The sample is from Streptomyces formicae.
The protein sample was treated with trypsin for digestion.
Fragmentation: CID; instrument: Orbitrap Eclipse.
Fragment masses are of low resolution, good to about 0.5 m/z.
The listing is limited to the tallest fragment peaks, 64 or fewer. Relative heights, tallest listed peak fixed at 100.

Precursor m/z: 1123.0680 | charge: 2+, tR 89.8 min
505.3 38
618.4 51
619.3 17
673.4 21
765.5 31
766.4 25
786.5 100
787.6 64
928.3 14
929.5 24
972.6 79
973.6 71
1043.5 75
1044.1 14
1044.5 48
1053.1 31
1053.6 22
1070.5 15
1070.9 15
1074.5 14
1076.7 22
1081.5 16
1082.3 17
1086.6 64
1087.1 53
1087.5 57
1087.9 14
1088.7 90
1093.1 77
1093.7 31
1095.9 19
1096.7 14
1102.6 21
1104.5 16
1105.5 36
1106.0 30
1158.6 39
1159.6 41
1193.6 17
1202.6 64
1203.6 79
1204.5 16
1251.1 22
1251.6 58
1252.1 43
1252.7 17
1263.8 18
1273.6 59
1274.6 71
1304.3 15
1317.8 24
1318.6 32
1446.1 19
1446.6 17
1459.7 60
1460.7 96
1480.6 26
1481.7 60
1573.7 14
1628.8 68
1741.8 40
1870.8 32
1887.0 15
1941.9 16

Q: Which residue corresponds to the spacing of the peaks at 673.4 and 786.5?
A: Measured gap 113.1 versus residue mass 113.1: a match to leucine or isoleucine (L/I).

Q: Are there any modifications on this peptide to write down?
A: Yes. Reportable: a TMTpro tag on the N-terminus.

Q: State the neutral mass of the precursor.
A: With 1.00728 as the proton mass, (m/z − 1.00728) × 2 = 2244.121 Da.

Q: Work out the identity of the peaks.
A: y6 at 673.4 | y7 at 786.5 | y9 at 972.6 | y11 at 1202.6 | y12 at 1317.8 | y13 at 1480.6 | b2 at 505.3 | b3 at 618.4 | b4 at 765.5 | b6 at 1043.5 | b7 at 1158.6 | b8 at 1273.6 | b10 at 1459.7 | y10-NH3 at 1070.5 | b3 isotope at 619.3 | y7 isotope at 787.6

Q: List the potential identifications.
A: [TMTpro]-AELFYDDDADLSIIQGR
Chance of being right: 99%

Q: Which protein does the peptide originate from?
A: Ketol-acid reductoisomerase (NADP(+)) (ilvC, A0ABY3WLM2), residues 2 to 18.

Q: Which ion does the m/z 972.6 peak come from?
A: m/z 972.6 represents y9, namely the last 9 residues (ADLSIIQGR), charge 1+.

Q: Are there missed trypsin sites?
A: No, none.

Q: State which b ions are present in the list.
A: b2, b3, b4, b6, b7, b8 and b10.